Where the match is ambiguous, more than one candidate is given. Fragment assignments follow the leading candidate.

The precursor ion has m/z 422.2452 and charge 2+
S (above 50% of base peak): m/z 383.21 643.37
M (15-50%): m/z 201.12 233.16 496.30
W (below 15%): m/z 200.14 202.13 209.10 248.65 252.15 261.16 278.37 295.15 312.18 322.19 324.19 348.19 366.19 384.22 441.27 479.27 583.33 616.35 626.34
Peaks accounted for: y2 at 312.18; y3 at 383.21; y4 at 496.30; y4++ at 248.65; y5 at 643.37; y5++ at 322.19; b2 at 201.12; b3 at 348.19; y2-NH3 at 295.15; y3-NH3 at 366.19; y4-NH3 at 479.27; y5-NH3 at 626.34; IF internal at 261.16
Proposed sequence: SIFIAHR
Certainty: low, 50%
Could also be: SLFLAHR (low, 50%)
The sequence fits with Ile and with Leu.
Observed mass: 842.476 Da

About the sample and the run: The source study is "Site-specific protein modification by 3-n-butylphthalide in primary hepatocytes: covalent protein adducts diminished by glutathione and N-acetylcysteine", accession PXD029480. In terms of species, the sample is from Rattus norvegicus. The sample was digested using trypsin. Instrument | Q Exactive HF-X.